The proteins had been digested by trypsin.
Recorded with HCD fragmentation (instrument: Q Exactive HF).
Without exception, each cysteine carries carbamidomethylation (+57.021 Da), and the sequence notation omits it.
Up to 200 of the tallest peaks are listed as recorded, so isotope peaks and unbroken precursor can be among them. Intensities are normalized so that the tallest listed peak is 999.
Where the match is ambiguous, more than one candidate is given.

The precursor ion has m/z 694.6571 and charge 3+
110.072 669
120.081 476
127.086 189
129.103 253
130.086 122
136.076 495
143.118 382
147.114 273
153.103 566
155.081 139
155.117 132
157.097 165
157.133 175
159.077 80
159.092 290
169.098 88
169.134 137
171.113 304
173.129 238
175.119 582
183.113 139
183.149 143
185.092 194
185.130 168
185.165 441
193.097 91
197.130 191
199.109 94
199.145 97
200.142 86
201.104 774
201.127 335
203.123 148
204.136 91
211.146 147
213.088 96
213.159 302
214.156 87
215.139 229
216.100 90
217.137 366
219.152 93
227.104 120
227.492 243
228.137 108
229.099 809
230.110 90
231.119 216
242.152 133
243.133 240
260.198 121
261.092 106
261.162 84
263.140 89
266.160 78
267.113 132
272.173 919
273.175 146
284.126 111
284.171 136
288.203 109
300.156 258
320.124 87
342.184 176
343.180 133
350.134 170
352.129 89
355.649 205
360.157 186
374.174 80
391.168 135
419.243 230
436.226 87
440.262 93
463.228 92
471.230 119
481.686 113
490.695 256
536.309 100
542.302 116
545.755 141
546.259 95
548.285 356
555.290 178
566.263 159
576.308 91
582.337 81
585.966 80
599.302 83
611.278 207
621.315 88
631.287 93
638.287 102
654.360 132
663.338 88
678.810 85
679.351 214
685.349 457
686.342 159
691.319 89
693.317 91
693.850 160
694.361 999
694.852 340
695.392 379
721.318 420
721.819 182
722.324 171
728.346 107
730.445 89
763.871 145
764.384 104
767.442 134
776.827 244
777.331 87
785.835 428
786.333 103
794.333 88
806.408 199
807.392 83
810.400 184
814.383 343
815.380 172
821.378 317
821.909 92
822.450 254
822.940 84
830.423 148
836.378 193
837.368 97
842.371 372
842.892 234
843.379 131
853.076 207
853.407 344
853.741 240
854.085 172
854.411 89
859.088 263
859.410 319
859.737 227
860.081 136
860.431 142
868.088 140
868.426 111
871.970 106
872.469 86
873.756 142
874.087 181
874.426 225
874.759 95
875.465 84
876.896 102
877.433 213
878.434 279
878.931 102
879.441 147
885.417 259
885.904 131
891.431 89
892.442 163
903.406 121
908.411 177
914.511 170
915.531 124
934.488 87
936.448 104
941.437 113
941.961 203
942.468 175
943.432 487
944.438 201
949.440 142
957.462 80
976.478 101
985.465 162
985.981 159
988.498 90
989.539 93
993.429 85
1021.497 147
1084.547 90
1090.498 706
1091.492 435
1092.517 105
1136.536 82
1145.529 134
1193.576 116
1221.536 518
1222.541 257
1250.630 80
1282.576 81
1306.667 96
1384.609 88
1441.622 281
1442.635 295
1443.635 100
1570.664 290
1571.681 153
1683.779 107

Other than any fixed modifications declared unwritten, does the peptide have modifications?
None.

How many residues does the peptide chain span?
17 residues.

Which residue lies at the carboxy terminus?
Arginine [R].

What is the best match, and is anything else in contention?
AVPMIEGYMFEEHEMLR
How sure: near certain

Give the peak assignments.
110.072: immonium H, 120.081: immonium F, 136.076: immonium Y, 143.118: a2+, 153.103: b2-H2O+, 171.113: b2+, 175.119: y1+, 288.203: y2+, 300.156: IEG internal, 342.184: PMI internal, 343.180: y5++, 350.134: EGY internal, 374.174: MIE internal, 419.243: y3+, 471.230: PMIE internal, 545.755: y8++, 546.259: y8++ M+1, 548.285: y4+, 611.278: y9++, 685.349: y5+, 721.318: y11++, 721.819: y11++ M+1, 722.324: y11++ M+2, 776.827: y12-H2O++, 777.331: y12-H2O++ M+1, 785.835: y12++, 786.333: y12++ M+1, 814.383: y6+, 815.380: y6+ M+1, 842.371: y13++, 943.432: y7+, 944.438: y7+ M+1, 1090.498: y8+, 1091.492: y8+ M+1, 1221.536: y9+, 1222.541: y9+ M+1, 1384.609: y10+, 1441.622: y11+, 1442.635: y11+ M+1, 1443.635: y11+ M+2, 1570.664: y12+

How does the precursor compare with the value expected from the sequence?
The error is +3.6 ppm, given a calculated m/z of 694.6546.

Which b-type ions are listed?
b2.